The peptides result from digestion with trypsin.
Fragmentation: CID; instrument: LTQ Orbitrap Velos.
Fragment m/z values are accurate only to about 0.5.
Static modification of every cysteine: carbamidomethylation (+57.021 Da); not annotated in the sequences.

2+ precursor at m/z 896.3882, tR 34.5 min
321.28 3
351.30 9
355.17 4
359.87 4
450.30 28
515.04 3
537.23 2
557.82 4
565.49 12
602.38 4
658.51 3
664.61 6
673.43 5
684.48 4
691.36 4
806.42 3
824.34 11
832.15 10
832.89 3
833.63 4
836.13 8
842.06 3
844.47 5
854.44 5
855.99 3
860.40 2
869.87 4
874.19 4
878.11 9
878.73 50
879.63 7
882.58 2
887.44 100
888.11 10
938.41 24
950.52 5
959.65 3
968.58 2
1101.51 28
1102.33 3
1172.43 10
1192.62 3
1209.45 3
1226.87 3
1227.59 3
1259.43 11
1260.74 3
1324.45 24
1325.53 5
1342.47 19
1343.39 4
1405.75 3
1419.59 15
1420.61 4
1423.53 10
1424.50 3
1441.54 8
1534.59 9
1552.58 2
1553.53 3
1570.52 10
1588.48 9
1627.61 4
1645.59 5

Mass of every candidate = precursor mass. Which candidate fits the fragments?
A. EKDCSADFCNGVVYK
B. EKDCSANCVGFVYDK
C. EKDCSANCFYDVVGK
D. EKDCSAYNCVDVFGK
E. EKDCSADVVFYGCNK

D
Matched ions (b and y): 11 for A, 9 for B, 9 for C, 20 for D and 10 for E.

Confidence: almost certain, 99%
Assignments: {"887.44": "prec-H2O(2+)", "1101.51": "y9", "450.30": "y4", "938.41": "y8", "1324.45": "b11-H2O", "1342.47": "b11", "1419.59": "y12", "565.49": "y5", "1259.43": "y11", "824.34": "y7", "1423.53": "b12-H2O", "1172.43": "y10", "832.15": "y14(2+)", "1570.52": "b13-H2O", "1534.59": "y13", "351.30": "y3", "1588.48": "b13", "836.13": "b7-H2O", "1441.54": "b12", "854.44": "b7", "950.52": "b8-H2O", "1343.39": "b11 isotope", "1627.61": "b14-H2O", "602.38": "b5-H2O", "355.17": "b3-H2O", "691.36": "b6", "1420.61": "y12 isotope", "515.04": "b4-H2O", "1209.45": "b10-H2O", "806.42": "y7-H2O", "1102.33": "y9 isotope", "1227.59": "b10"}